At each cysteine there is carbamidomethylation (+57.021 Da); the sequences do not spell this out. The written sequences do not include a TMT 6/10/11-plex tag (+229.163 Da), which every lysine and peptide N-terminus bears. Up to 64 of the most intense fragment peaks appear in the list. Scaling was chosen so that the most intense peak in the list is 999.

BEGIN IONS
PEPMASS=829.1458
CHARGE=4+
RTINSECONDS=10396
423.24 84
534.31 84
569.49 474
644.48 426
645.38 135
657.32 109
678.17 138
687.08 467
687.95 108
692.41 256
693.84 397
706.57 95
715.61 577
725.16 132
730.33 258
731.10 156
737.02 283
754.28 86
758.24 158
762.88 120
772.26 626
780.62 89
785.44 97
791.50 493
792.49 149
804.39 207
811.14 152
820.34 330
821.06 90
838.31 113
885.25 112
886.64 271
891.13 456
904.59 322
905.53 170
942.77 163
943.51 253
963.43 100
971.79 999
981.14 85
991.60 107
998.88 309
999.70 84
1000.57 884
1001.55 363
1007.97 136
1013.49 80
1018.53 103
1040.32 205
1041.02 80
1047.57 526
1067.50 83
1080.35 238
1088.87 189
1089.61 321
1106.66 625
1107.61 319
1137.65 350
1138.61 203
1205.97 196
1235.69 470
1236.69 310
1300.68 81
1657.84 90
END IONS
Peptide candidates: no peptide assigned

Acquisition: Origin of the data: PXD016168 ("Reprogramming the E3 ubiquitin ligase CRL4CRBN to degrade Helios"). Species sampled: Homo sapiens. Recorded for this sample: run type: fraction series; strain: Jurkat; material: cells; health: T-cell acute lymphoblastic leukemia cell line; time: 4 hours; tmt channels: vehicle (DMSO) x3, ALV1 1 µM, ALV2 1 µM; fraction: 21. The proteins were cleaved with trypsin. Spectra were recorded on Orbitrap Fusion Lumos using CID fragmentation. Low-resolution MS/MS; allow 0.5 m/z on fragment masses.